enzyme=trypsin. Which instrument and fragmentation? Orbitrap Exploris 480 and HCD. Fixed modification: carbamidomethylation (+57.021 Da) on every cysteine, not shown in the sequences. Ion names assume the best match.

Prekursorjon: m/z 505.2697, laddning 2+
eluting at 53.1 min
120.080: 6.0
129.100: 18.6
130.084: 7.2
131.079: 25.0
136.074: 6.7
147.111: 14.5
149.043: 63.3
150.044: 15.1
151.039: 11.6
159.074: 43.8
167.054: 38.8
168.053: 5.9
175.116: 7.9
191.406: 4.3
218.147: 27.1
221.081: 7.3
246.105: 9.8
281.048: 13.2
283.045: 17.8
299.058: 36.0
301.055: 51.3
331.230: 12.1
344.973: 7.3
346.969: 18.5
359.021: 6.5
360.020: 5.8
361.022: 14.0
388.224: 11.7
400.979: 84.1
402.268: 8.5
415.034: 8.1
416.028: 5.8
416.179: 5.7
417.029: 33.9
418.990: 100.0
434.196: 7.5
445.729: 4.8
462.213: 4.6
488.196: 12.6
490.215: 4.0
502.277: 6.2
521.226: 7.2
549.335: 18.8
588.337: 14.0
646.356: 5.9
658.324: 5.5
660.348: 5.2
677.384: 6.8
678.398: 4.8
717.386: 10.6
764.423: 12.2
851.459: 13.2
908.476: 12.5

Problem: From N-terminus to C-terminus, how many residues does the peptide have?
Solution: Peptide length = 10 residues.

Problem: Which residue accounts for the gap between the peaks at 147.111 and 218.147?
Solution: Observed difference: 71.036. Matching residue: alanine (A). Residue mass: 71.037.

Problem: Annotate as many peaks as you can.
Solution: imm F 120.080 | y1-H2O 129.100 | y1-NH3 130.084 | a2 131.079 | y1 147.111 | b2 159.074 | y2 218.147 | b3 246.105 | y3 331.230 | y4 402.268 | internal SQFA 434.196 | y9-H2O++ 445.729 | y5 549.335 | y6 677.384 | y7 764.423 | y8 851.459 | y9 908.476

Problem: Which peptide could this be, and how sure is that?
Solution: TGSSQFAIAK
How sure: confident, 99%

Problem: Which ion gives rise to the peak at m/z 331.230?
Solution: m/z 331.230 is labelled y3, which refers to the last 3 residues (IAK), charge 1+.